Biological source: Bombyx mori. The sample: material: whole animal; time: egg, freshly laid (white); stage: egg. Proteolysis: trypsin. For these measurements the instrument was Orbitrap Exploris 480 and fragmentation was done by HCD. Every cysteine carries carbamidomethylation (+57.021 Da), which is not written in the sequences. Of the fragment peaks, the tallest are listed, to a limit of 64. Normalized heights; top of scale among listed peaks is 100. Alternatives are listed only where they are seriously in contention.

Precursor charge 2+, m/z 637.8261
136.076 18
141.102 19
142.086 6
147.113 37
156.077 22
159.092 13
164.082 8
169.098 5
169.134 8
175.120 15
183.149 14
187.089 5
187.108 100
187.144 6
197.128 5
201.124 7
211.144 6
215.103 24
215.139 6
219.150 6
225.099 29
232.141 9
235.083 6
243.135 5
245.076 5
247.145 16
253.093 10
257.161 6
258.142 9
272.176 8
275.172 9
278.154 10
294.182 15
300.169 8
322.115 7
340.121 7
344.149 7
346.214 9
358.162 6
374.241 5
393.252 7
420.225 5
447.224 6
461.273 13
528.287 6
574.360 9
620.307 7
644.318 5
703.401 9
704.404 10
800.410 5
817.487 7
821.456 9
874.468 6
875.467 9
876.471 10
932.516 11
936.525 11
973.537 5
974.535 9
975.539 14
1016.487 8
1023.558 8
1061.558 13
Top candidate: DVEDLELSVQK, 99%
Formula: C54H91N13O22; Calculated monoisotopic mass: 1273.6402 Da; Precursor error: -2.0 ppm; Matched intensity: 33%; Measured neutral mass: 1273.638 Da; Order not fixed by the main ion series: D1-V2, D4-L5
Fragment matches:
m/z 147.113: y_1
m/z 187.108: a_2
m/z 215.103: b_2
m/z 257.161: y_2-H2O
m/z 258.142: y_2-NH3
m/z 275.172: y_2
m/z 344.149: b_3
m/z 358.162: internal-EDL
m/z 374.241: y_3
m/z 461.273: y_4
m/z 574.360: y_5
m/z 703.401: y_6